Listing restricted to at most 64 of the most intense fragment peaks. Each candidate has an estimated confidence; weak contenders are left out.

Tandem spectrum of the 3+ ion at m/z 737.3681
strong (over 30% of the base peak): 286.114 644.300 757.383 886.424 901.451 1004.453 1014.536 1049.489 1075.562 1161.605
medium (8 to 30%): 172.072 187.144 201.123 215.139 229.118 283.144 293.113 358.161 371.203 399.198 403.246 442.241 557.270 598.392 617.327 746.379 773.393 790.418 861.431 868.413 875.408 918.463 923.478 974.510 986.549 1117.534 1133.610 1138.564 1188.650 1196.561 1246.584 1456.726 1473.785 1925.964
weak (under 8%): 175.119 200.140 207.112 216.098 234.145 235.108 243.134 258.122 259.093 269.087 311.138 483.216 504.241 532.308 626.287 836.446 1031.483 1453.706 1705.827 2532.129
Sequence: VFRPESGQLFYEISDAHSK - 99%
Mods: none; Elemental formula: C100H148N26O31; Calculated mass: 2209.0804 Da; Precursor error: +0.9 ppm; Matched intensity: 53%; Bonds covered: 12 of 18; Species: Nematostella vectensis; Neutral mass: 2209.082 Da
Assignments:
| m/z | ion |
|---|---|
| 201.123 | internal IS |
| 215.139 | internal EI-28 |
| 234.145 | y2 |
| 243.134 | internal EI |
| 283.144 | internal FY-28 |
| 293.113 | internal YE |
| 311.138 | internal FY |
| 371.203 | y3 |
| 403.246 | b3 |
| 442.241 | y4 |
| 557.270 | y5 |
| 626.287 | y6-18 |
| 644.300 | y6 |
| 757.383 | y7 |
| 773.393 | b7 |
| 868.413 | y8-18 |
| 886.424 | y8 |
| 901.451 | b8 |
| 1014.536 | b9 |
| 1031.483 | y9-18 |
| 1049.489 | y9 |
| 1133.610 | a10 |
| 1161.605 | b10 |
| 1196.561 | y10 |
| 1453.706 | b12 |

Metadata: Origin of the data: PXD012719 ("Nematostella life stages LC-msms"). Taxonomy: Nematostella vectensis. Protease: trypsin. Acquisition instrument: Q Exactive. Fragment m/z values are singly charged equivalents where a charge could be assigned, and as recorded otherwise.